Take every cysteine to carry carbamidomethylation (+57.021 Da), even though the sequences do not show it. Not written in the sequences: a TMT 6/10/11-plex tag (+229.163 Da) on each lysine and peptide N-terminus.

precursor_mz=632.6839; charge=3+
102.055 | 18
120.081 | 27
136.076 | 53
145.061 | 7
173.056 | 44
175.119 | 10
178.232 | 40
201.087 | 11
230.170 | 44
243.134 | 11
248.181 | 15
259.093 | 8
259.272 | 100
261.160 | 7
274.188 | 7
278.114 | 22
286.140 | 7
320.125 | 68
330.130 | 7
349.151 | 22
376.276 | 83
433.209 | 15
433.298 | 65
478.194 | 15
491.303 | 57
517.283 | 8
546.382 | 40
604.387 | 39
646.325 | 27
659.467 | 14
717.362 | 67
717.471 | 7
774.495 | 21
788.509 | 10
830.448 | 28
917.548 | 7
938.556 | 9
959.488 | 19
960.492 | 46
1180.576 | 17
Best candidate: SAEEALEYGLIDK - 99%
PTMs: only the fixed ones
Molecular formula: C79[13C]8H140N16[15N]2O28
Calculated mass: 1895.0294 Da
Mass error: +0.3 ppm
Cleavages seen: 10 of 12
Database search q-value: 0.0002
Source protein: ATP-dependent Clp protease proteolytic subunit (clpP, P80244)
Location: 176-188
Organism: Bacillus subtilis
Peak annotations:
mz,ion
376.276,y1
491.303,y2
604.387,y3
717.471,y4
774.495,y5
517.283,b3
646.325,b4
717.362,b5
830.448,b6
959.488,b7
330.130,int AEE
102.055,immonium E
136.076,immonium Y
230.170,intact tag

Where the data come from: Organism: Bacillus subtilis PY79. The sample: strain: PY79; material: mature spores; extract: high pH reversed-phase peptide fraction; fraction: 1. The peptides come from proteins digested with trypsin. Which instrument? Orbitrap Fusion.